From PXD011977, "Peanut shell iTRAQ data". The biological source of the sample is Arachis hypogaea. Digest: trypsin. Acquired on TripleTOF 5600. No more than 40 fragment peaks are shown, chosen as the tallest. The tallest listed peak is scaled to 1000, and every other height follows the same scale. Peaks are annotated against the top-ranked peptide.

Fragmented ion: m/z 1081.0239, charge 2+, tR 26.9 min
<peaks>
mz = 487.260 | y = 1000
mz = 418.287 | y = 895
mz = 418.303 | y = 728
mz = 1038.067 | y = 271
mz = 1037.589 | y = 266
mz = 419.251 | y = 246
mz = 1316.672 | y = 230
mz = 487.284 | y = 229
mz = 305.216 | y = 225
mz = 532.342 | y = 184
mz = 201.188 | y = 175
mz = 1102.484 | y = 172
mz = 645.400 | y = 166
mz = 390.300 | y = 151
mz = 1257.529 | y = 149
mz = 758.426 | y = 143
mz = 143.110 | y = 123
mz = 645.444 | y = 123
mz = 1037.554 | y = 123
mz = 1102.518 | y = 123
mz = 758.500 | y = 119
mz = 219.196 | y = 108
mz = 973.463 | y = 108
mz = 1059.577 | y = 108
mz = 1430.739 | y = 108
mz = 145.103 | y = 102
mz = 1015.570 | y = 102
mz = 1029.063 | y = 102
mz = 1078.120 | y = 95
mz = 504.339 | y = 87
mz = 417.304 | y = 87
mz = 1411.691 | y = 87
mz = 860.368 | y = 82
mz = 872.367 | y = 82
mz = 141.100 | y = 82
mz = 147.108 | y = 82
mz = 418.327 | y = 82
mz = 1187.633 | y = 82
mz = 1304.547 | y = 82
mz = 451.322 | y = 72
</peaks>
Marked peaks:
m/z 487.260: y5
m/z 860.368: y8 +EED
m/z 973.463: y9 +I
m/z 1102.518: y10 +E
m/z 1304.547: y12 +SD
m/z 418.303: b1 +(itraq8)-L
m/z 758.426: b4 +PQD
m/z 1059.577: b7 +VSD
m/z 1430.739: b10 +EIE
m/z 390.300: a1
m/z 305.216: cleaved tag
Candidates: {"(itraq8)-LPQDVSDEIEEDPTGGR": "99%"}
Precursor mass error: -7.3 ppm; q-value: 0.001; Protein: Splicing factor 3B subunit (Ahy_A09g041801, A0A445BDU9); Position in protein: 1056-1072; Protein's organism: Arachis hypogaea; Neutral mass: 2160.033 Da; Residues whose order the peaks leave open: P2-D4, S6-D7, E11-D12, P13-R17